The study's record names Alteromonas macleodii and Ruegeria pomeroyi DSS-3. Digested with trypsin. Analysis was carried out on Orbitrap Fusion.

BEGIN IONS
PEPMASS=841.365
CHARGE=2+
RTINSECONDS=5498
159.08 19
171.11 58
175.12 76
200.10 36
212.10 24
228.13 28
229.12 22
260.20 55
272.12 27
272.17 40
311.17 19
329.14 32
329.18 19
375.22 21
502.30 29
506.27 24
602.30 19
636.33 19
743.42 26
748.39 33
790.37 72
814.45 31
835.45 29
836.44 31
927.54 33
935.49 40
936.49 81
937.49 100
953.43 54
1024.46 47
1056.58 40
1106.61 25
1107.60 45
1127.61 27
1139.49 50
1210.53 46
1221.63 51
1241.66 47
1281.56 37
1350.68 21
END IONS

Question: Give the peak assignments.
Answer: 175.12 (y1); 272.17 (y2); 602.30 (y5); 790.37 (y7); 953.43 (y8); 1024.46 (y9); 1139.49 (y10); 1210.53 (y11); 1281.56 (y12); 272.12 (b3); 329.14 (internal AADA)

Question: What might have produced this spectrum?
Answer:
#1 GDVEAADAYGMSGWPR, probability 0.99

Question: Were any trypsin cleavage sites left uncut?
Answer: It has none.

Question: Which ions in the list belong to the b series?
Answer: b3.